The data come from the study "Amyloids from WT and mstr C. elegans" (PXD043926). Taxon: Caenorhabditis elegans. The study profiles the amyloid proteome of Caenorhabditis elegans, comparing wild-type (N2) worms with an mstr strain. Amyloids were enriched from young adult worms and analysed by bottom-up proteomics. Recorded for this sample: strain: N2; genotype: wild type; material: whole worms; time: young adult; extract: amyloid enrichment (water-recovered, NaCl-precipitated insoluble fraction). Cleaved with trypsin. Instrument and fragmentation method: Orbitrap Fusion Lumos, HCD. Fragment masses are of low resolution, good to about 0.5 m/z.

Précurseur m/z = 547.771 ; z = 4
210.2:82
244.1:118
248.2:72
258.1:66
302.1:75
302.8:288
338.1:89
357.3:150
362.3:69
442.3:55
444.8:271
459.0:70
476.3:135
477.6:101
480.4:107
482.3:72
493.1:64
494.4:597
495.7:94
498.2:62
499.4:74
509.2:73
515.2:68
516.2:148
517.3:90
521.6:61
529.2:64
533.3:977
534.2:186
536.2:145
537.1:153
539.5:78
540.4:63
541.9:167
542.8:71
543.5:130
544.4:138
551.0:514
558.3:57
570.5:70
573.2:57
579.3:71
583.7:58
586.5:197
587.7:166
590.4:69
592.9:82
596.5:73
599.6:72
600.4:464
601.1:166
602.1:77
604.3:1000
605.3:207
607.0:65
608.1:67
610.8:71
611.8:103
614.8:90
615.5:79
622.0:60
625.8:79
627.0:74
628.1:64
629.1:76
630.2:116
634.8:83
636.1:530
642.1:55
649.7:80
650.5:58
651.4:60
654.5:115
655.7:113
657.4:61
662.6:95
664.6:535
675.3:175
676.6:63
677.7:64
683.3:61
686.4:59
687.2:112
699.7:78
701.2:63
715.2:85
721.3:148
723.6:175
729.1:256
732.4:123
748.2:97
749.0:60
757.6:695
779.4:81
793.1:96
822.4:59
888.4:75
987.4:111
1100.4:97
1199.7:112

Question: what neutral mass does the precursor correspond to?
The expression (m/z − 1.00728) × 4 evaluates to 2187.055 Da.

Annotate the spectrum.
y6 (604.3), y5 (533.3), b15²⁺ (757.6), b9²⁺ (494.4), b13²⁺ (664.6), b12²⁺ (636.1), b10²⁺ (551.0), b11²⁺ (600.4), y6²⁺ (302.8), b8²⁺ (444.8), b14²⁺ (729.1), y6 isotope (605.3), y5 isotope (534.2), y7 (675.3), y5-NH3 (516.2), y4 (476.3), prec-H2O⁴⁺ (543.5), y8 (732.4), b11 (1199.7), b9 (987.4), b10 (1100.4), b16²⁺ (793.1), y11²⁺ (495.7), b8 (888.4), b3 (302.1), y2 (248.2), y3 (362.3), y7-H2O (657.4)

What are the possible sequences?
DADSKYAHVIVAGEGAAGNNTK
Probability correct: 0.99
Alternative assignments: n/a

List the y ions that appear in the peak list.
y2, y3, y4, y5, y6, y7, y8 and y11.